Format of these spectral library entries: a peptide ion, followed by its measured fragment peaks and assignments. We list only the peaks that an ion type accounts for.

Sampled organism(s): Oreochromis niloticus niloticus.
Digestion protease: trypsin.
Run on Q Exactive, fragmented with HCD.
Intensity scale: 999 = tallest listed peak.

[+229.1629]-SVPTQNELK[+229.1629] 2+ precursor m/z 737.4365
101.071 (32) [imm(Q)]
230.170 (999) [tag ion]
289.207 (103) [a1]
317.202 (460) [b1]
376.275 (290) [y1]
388.275 (205) [a2]
398.259 (52) [b2-H2O]
416.270 (349) [b2]
489.360 (103) [y2]
570.252 (31) [int PTQNE]
618.402 (31) [y3]
728.429 (46) [p-H2O^2]
728.926 (57) [p-NH3^2]
732.443 (50) [y4]
961.548 (26) [y6]
985.513 (31) [b7]
1058.601 (271) [y7]
Confidence in the match: 99%

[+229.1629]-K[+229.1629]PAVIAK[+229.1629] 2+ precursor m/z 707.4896
230.170 (999) [tag ion]
268.165 (74) [int PAV]
376.275 (223) [y1]
427.797 (28) [b4^2]
429.303 (30) [y2-H2O]
447.313 (158) [y2]
484.338 (26) [b5^2]
559.433 (173) [a1]
560.396 (98) [y3]
587.428 (536) [b1]
659.467 (42) [y4]
755.519 (57) [b3]
826.588 (31) [a4]
827.555 (516) [y6]
854.585 (86) [b4]
967.667 (52) [b5]
1038.705 (35) [b6]
Confidence in the match: 95%